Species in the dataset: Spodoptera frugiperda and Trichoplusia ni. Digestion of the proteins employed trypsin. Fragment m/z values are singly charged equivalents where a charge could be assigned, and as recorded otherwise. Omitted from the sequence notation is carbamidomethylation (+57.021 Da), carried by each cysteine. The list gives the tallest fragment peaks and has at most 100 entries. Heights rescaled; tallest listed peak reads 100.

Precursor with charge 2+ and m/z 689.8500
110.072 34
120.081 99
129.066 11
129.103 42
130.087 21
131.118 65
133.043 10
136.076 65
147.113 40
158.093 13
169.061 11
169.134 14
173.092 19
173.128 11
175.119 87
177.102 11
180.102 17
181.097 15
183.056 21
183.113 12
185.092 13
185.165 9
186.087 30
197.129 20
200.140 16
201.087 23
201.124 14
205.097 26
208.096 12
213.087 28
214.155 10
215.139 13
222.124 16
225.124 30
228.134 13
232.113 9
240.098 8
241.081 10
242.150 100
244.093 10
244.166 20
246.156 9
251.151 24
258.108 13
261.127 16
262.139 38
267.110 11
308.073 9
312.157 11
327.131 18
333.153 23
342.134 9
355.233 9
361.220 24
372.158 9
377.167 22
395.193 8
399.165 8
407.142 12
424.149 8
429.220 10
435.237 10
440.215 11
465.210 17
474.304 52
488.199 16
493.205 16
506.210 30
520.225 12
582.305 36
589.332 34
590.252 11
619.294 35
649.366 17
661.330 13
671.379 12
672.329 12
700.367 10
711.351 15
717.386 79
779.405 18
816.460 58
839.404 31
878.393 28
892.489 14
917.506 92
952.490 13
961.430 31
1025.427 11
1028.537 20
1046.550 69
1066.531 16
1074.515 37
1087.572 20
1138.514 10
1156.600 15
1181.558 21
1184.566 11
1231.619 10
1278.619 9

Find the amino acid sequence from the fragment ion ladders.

The precursor ion (m/z 689.8500, charge 2+) has a neutral mass of 1377.685 Da.

We read the y series from the C-terminus, starting from water plus a proton (19.018):
y1 175.119: +156.101 = R
y3 361.220: +186.101 = a gap that could be S + V
y4 474.304: +113.084 = L/I
y5 589.332: +115.028 = D
y6 717.386: +128.054 = Q
y7 816.460: +99.074 = V
y8 917.506: +101.046 = T
y9 1046.550: +129.044 = E
y11 1231.619: +185.069 = a gap that could be A + N, or G + Q
Last y -> MH+ (whole peptide): 147.07 = F

Reading the b ions from the N-terminus, with a proton (1.007) as the start:
b2 205.097: +204.090 = a gap that could be F + G
b3 333.153: +128.056 = Q

b 205.097 plus y 1231.619 differs from the neutral mass plus two protons by 57.02 = G

Putting the steps together: FGQETVQDL[186.101]R. This is not a full sequence. Any L could be I.

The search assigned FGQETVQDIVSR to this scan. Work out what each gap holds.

The gap of 186.101 is VS, calculated 186.100.
Total: 1377.689 Da calculated, 1377.685 Da from the precursor.

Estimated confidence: 99%
Assigned peaks: y1+ (175.119), y3+ (361.220), y4+ (474.304), y5+ (589.332), y6+ (717.386), y7+ (816.460), y8+ (917.506), y9+ (1046.550), y11+ (1231.619), b2+ (205.097), b3+ (333.153), y1-NH3+ (158.093), y6-NH3+ (700.367), y9-H2O+ (1028.537), y10-H2O+ (1156.600), a2+ (177.102), Imm-F (120.081)